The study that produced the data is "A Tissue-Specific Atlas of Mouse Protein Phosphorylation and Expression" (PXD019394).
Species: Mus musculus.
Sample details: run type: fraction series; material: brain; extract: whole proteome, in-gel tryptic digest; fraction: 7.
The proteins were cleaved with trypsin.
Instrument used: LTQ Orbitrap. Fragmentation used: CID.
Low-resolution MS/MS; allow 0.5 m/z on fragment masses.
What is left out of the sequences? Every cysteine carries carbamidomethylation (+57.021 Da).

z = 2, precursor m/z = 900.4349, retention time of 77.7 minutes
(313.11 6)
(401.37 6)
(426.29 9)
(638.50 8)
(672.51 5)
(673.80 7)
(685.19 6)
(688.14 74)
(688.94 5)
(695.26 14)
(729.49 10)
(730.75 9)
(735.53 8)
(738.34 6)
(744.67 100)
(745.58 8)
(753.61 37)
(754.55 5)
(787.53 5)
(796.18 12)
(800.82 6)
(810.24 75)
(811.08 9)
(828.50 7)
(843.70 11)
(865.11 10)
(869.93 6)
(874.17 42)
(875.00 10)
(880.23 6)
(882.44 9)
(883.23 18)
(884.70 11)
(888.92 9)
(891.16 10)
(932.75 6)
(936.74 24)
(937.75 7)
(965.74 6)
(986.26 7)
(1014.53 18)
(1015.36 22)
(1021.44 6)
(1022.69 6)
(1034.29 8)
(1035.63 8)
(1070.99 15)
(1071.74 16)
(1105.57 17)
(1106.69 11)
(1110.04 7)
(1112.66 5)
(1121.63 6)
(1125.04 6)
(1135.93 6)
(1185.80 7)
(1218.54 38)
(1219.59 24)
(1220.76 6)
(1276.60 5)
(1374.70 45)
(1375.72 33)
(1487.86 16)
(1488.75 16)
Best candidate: YGRPVDCWAIGVIMY
Reliability: 0.99
PTMs: only the fixed ones | Molecular formula: C83H122N20O21S2 | Bond coverage: 7 of 14 | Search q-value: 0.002 | Observed mass: 1798.855 Da | Cleavage: one end was not made by the enzyme
Interpreted peaks: 313.11 = y(2); 426.29 = y(3); 638.50 = b(11) 2+; 688.14 = b(6) or b(12) 2+; 695.26 = y(6); 744.67 = b(13) 2+; 810.24 = b(14) 2+ or y(14)-H2O 2+; 1034.29 = b(8); 1105.57 = b(9); 1106.69 = b(9) 13C; 1112.66 = y(9); 1218.54 = b(10); 1219.59 = b(10) 13C; 1374.70 = b(12); 1375.72 = b(12) 13C; 1487.86 = b(13); 1488.75 = b(13) 13C